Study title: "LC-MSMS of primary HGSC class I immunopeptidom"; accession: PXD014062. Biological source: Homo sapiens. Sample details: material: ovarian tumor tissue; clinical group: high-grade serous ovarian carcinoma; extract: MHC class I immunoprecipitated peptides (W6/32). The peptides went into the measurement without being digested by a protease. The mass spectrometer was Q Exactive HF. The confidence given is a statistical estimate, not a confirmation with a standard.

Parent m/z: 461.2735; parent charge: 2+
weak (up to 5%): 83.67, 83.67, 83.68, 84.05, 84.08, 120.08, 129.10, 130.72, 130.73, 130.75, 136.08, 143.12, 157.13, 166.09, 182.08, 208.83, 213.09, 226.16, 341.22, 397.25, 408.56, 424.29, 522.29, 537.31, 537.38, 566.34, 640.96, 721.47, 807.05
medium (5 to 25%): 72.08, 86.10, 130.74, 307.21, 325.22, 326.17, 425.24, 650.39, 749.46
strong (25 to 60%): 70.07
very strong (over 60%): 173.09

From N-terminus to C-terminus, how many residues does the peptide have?
Its length is 9 residues.

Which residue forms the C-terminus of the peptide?
Residue: glycine (G).

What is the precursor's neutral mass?
The neutral mass is 920.532 Da, from (m/z − 1.00728) × 2.

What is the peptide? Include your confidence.
KPVPDLVPG - 99%

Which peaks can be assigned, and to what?
173.09 = y2, 70.07 = immonium P, 749.46 = b7, 650.39 = b6, 325.22 = b3, 86.10 = immonium L/I, 72.08 = immonium V, 326.17 = internal PDL, 425.24 = internal VPDL, 307.21 = b3-H2O, 721.47 = a7, 537.31 = b5, 213.09 = internal PD, 226.16 = b2, 522.29 = internal PVPDL, 84.08 = immonium K-NH3